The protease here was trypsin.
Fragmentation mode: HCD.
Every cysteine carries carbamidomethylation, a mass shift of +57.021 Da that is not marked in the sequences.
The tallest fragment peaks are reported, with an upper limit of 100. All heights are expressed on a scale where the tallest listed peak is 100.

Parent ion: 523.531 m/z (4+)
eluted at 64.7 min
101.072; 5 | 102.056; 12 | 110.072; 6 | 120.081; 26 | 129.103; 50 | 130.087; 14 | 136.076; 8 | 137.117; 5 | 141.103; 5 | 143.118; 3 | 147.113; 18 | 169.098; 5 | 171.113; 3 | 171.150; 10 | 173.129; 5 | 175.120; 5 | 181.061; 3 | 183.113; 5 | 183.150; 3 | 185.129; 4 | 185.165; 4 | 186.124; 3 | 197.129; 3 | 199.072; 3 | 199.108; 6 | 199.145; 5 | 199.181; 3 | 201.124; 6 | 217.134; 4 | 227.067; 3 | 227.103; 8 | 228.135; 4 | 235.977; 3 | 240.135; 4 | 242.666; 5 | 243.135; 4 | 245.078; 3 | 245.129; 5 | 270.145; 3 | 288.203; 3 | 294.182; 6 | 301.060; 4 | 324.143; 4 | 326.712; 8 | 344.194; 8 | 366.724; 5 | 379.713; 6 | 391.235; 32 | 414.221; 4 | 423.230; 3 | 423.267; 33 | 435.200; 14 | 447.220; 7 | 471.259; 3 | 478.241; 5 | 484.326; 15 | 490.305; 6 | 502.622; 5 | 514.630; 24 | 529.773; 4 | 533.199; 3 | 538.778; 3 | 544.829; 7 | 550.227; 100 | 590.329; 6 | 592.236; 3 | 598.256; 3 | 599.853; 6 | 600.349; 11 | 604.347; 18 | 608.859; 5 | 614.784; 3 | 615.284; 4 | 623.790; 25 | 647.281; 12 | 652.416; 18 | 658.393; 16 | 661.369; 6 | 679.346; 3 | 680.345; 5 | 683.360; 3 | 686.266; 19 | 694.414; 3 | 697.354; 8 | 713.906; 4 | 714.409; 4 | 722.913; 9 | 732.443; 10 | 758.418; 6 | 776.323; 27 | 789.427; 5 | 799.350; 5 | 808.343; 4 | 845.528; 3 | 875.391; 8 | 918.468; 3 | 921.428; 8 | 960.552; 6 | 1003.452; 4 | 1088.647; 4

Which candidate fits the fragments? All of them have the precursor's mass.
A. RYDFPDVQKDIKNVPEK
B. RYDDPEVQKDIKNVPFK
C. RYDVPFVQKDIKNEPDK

B, i.e. RYDDPEVQKDIKNVPFK.

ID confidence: 99%
What each peak is:
101.072 immonium Q
102.056 immonium E
120.081 immonium F
129.103 y_1-H2O
130.087 y_1-NH3
136.076 immonium Y
147.113 y_1
197.129 internal VP
199.108 internal PE-CO
217.134 internal PF-CO
227.103 internal PE
228.135 internal VQ
245.129 internal PF
294.182 y_2
324.143 b_5^2
366.724 y_6^2
391.235 y_3
423.267 y_7^2
435.200 b_3
471.259 internal VQKD
490.305 y_4
514.630 y_13^3
533.199 b_4-NH3
544.829 y_9^2
550.227 b_4
599.853 y_10-H2O^2
600.349 y_10-NH3^2
604.347 y_5
608.859 y_10^2
614.784 b_10-H2O^2
623.790 b_10^2
647.281 b_5
658.393 y_11^2
697.354 internal PEVQKD
713.906 y_12-H2O^2
714.409 y_12-H2O^2 13C
722.913 y_12^2
732.443 y_6
776.323 b_6
845.528 y_7
875.391 b_7
960.552 y_8
1003.452 b_8
1088.647 y_9